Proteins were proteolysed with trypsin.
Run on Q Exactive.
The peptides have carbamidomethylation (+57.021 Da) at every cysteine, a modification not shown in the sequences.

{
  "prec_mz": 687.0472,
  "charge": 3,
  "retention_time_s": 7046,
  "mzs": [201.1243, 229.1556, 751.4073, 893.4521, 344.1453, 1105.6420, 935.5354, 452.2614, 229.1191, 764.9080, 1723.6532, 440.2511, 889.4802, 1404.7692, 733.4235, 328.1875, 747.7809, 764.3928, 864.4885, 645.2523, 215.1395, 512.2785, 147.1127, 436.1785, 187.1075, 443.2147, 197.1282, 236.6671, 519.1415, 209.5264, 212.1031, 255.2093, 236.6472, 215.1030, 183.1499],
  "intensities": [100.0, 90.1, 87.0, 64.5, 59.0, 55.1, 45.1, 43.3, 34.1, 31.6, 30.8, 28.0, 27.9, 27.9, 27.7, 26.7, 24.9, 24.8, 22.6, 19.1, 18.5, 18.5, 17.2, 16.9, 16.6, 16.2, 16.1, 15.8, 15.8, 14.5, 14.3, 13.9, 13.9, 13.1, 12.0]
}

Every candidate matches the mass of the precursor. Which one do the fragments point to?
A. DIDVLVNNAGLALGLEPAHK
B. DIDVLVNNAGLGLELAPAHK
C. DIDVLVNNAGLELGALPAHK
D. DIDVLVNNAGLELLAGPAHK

A (DIDVLVNNAGLALGLEPAHK).

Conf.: high, 99%
Peak identities:
ion	m/z
y1	147.11
int DV-CO	187.11
a2	201.12
int DV	215.10
b2	229.12
int IDV	328.19
b3	344.15
b4	443.21
y4	452.26
y7	751.41
y8	864.49
y9	935.54
y11	1105.64
y14	1404.77